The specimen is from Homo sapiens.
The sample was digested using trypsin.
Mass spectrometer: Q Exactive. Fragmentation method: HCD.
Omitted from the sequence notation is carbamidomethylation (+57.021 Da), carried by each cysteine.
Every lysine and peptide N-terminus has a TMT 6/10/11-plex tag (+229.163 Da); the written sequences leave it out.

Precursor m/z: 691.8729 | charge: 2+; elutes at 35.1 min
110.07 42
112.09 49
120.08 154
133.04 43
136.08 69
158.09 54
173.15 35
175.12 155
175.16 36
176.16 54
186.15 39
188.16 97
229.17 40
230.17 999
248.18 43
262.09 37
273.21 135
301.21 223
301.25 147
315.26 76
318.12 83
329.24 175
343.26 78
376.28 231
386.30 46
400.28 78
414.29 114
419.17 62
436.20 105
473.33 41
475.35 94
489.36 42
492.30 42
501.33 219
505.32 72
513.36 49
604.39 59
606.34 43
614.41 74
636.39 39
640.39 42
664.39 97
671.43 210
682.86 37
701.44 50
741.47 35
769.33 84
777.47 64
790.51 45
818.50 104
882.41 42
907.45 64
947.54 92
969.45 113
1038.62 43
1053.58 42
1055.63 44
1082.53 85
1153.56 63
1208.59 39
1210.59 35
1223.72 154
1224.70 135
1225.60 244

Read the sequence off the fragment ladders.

In neutral form, the 2+ precursor at m/z 691.8729 has a mass of 1381.731 Da.

y series, read from the C-terminus, starting from water plus a proton (19.018):
y1 175.12: +156.10 = R
y3 436.20: +261.08 = a gap consistent with C(+57.02) + T, or M(+15.99) + N
y? 769.33: +333.13 = a gap consistent with F + W, or M(+15.99) + W
y? 882.41: +113.08 = L/I
y? 969.45: +87.04 = S
y? 1082.53: +113.08 = L/I
MH+ - last y ion: 300.21 = A with the terminal +229.16

For the b series, read from the N-terminus and start from a proton (1.007):
b1 301.21: +300.20 = A with the terminal +229.16
b2 414.29: +113.08 = L/I
b3 501.33: +87.04 = S
b4 614.41: +113.08 = L/I
b5 671.43: +57.02 = G
b6 818.50: +147.07 = F
b7 947.54: +129.04 = E
Delta mass, final b ion to full peptide (MH+ minus water): 417.19 = a gap (residues unknown)

Result: ALSLGFE(261.08 Da)R, incomplete where a mass is shown. Leu and Ile weigh the same, so both are written L.

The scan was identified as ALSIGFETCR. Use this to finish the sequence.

- TC(+57.02): calculated 261.078, observed 261.08
Peptide mass: 1381.723 Da (calculated).

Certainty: 99%
Annotation: 175.12 is y1; 436.20 is y3; 769.33 is y6; 882.41 is y7; 969.45 is y8; 1082.53 is y9; 301.21 is b1; 414.29 is b2; 501.33 is b3; 614.41 is b4; 671.43 is b5; 818.50 is b6; 947.54 is b7; 158.09 is y1-NH3; 318.12 is y2-NH3; 419.17 is y3-NH3; 273.21 is a1; 386.30 is a2; 473.33 is a3; 790.51 is a6; 682.86 is prec-H2O 2+; 112.09 is imm R-NH3; 120.08 is imm F; 133.04 is imm C(cam); 230.17 is intact tag